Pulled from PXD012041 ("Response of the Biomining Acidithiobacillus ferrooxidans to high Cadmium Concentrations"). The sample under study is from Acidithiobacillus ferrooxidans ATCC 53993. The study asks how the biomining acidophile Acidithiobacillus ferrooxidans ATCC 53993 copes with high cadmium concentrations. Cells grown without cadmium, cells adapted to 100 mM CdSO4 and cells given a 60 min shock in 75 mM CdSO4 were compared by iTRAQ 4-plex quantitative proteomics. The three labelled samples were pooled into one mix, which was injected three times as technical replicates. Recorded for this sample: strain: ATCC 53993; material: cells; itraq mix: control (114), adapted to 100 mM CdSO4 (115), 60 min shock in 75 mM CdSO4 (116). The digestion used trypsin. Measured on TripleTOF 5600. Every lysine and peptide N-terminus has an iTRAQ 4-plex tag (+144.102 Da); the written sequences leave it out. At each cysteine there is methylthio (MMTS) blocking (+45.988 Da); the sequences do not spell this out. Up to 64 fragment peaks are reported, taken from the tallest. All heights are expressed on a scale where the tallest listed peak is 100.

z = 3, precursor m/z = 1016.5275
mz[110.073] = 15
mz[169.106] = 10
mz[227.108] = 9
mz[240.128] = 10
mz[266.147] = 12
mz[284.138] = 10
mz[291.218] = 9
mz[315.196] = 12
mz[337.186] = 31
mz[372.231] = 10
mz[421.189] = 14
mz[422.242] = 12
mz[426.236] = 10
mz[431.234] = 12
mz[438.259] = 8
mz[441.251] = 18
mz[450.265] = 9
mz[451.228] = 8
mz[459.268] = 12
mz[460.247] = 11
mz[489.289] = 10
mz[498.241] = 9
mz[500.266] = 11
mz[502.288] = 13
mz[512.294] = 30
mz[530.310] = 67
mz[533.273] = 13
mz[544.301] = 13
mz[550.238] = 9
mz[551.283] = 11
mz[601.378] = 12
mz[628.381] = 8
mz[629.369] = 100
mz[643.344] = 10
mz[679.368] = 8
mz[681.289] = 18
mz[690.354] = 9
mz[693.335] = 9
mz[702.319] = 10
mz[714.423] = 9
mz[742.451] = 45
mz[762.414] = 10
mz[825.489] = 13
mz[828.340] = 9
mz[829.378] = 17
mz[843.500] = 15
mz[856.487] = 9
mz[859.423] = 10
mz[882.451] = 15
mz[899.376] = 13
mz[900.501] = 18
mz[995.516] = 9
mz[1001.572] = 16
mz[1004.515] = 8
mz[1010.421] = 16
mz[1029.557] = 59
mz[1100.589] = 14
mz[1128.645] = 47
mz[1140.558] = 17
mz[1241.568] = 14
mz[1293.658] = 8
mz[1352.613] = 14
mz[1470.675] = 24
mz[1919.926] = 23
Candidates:
  GIGSAVITGEVPPAAITQTLQAFMEHGHA: 99%
Modified residues: only the fixed ones
Calculated monoisotopic mass: 3046.5668 Da
Matched intensity: 63%
Bond coverage: 16 of 28
Protein: 3-dehydroquinate synthase (aroB, B5EP40)
Position in protein: 336-364
Annotation:
mz,ion
284.138,y3 +GHA
421.189,y4 +H
550.238,y5 +E
681.289,y6 +M
828.340,y7 +F
899.376,y8 +A
1241.568,y11 +TLQ
1470.675,y13 +TQ
1919.926,y18
372.231,b3 +GIG
459.268,b4 +S
530.310,b5 +A
629.369,b6 +V
742.451,b7 +I
843.500,b8 +T
1029.557,b10 +GE
1128.645,b11 +V
1010.421,y9-17
1352.613,y12-17
441.251,b4-18
512.294,b5-18
825.489,b8-18
601.378,a6
1001.572,a10
266.147,internal-PPA
337.186,internal-PPAA
450.265,internal-PPAAI
110.073,immonium H